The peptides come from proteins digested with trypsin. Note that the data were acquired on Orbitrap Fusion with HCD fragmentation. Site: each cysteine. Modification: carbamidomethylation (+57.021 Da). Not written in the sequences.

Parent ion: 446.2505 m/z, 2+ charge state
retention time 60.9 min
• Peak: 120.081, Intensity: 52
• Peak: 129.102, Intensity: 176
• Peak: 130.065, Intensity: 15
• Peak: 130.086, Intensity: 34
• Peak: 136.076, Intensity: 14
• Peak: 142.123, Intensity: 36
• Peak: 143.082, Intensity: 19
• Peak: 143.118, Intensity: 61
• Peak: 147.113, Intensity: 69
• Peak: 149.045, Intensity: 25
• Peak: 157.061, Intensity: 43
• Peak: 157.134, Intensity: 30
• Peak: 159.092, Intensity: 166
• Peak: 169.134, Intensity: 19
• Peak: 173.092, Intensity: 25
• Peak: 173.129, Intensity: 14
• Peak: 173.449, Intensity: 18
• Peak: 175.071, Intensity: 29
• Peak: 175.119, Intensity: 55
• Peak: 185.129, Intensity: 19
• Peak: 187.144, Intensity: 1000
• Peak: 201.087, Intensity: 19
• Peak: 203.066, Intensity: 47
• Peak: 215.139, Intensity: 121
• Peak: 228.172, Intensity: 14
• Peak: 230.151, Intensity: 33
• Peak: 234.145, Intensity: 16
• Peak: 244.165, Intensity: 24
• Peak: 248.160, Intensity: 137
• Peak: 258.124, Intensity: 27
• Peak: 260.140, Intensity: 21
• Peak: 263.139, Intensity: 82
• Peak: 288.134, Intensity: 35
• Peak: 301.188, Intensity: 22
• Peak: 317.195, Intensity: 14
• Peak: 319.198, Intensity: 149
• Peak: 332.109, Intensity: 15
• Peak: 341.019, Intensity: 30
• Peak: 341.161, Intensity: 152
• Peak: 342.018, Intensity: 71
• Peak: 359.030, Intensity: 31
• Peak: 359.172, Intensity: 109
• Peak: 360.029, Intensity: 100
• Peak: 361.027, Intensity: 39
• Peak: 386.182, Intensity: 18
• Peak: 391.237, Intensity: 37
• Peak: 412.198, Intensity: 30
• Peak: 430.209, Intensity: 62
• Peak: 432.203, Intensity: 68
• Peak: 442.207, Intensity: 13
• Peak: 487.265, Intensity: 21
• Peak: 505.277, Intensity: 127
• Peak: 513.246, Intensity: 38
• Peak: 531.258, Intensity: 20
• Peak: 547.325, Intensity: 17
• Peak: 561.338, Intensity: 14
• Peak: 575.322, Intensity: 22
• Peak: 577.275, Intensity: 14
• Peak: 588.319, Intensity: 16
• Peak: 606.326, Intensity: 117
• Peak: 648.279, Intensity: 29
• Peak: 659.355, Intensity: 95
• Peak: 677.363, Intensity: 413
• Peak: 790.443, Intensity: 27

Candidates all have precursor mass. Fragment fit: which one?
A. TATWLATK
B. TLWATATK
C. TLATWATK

C - TLATWATK. Matched b and y ion counts: 5 for A, 6 for B and 8 for C.

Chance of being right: 0.99
Peaks accounted for:
mz,ion
147.11,y1
248.16,y2
319.20,y3
505.28,y4
606.33,y5
677.36,y6
790.44,y7
215.14,b2
129.10,y1-H2O
130.09,y1-NH3
230.15,y2-H2O
301.19,y3-H2O
487.27,y4-H2O
588.32,y5-H2O
659.36,y6-H2O
187.14,a2
157.13,int. LA-CO
173.09,int. AT
185.13,int. LA
258.12,int. WA
260.14,int. TW-CO
288.13,int. TW
341.16,int. ATW-H2O
359.17,int. ATW
430.21,int. ATWA
159.09,immonium W